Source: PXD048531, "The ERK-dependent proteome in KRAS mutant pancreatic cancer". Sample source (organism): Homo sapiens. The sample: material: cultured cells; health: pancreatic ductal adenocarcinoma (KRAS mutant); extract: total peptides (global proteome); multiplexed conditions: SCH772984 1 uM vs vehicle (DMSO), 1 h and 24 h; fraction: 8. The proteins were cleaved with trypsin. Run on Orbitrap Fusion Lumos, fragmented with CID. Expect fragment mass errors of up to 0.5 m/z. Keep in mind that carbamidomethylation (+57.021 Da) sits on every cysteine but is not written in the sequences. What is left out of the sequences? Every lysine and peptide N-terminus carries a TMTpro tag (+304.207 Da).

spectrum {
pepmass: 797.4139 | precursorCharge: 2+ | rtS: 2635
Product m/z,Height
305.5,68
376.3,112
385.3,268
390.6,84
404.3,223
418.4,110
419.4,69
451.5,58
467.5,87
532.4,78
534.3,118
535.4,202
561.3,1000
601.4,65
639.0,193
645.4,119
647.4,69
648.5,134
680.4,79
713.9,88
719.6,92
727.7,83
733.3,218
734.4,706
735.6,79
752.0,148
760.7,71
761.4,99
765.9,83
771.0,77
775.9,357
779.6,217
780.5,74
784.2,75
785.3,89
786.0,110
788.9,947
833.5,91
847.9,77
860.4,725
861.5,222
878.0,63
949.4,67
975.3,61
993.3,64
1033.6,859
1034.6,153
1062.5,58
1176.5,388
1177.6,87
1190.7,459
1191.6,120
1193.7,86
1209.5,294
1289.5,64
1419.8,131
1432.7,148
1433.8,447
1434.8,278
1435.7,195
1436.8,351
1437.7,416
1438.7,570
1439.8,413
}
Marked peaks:
* 385.3 = y3 +PLR
* 761.4 = y6 +CSE
* 860.4 = y7 +V
* 1190.7 = y10 +TND
* 404.3 = b1 +V
* 734.4 = b4 +TND
* 833.5 = b5 +V
* 1209.5 = b8 +CSE
* 1419.8 = b10 +PL
* 1062.5 = b7-H2O
* 1289.5 = b9-NH3
* 376.3 = a1
* 788.9 = precursor-H2O^2+
* 735.6 = b4 13C
* 861.5 = y7 13C
* 1191.6 = y10 13C
Candidate peptides:
- VTNDVCSEPLR - 0.99
Modifications: only the fixed ones | Formula: C60[13C]7H113N17[15N]2O23S | Theoretical neutral mass: 1592.8153 Da | Error: -1.3 ppm | Matched intensity: 34% | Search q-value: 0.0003 | Protein: Latent-transforming growth factor beta-binding protein 2 (LTBP2, Q14767) | Residues: 1590-1600 | Order not fixed by the main ion series: T2-D4, C6-E8, P9-L10